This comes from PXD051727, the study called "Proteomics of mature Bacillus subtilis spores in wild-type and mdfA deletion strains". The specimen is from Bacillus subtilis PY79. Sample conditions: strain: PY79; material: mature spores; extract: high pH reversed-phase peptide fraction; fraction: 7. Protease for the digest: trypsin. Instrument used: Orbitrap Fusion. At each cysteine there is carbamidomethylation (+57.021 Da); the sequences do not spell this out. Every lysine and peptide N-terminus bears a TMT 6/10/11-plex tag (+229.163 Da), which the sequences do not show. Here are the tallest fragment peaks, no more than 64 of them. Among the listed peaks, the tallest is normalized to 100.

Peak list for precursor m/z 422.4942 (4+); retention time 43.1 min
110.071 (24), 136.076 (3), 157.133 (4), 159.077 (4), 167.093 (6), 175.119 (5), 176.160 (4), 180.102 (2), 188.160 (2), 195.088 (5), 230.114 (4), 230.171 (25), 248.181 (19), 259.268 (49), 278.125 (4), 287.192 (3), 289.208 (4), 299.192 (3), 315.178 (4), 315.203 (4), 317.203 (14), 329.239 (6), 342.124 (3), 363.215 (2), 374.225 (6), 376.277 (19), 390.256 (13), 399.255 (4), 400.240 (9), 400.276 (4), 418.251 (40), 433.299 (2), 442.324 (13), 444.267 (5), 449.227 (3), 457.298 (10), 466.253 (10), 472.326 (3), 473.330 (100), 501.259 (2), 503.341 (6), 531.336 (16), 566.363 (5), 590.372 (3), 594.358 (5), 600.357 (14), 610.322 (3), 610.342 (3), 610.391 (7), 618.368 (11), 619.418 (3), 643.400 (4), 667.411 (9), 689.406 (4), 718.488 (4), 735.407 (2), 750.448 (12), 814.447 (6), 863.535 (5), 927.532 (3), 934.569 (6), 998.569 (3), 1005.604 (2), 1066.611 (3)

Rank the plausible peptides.
  STLSAAIM[+15.9949]GHPK	0.99

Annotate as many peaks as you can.
* 376.277 = y1
* 473.330 = y2
* 610.391 = y3
* 667.411 = y4
* 814.447 = y5
* 927.532 = y6
* 998.569 = y7
* 317.203 = b1
* 418.251 = b2
* 531.336 = b3
* 618.368 = b4
* 689.406 = b5
* 750.448 = y5-CH4SO
* 863.535 = y6-CH4SO
* 934.569 = y7-CH4SO
* 1005.604 = y8-CH4SO
* 400.240 = b2-H2O
* 600.357 = b4-H2O
* 289.208 = a1
* 390.256 = a2
* 503.341 = a3
* 590.372 = a4
* 159.077 = int. SA
* 167.093 = int. GH-CO
* 195.088 = int. GH
* 230.114 = int. SAA
* 342.124 = int. M[+15.9949]GH
* 110.071 = immonium H
* 230.171 = whole tag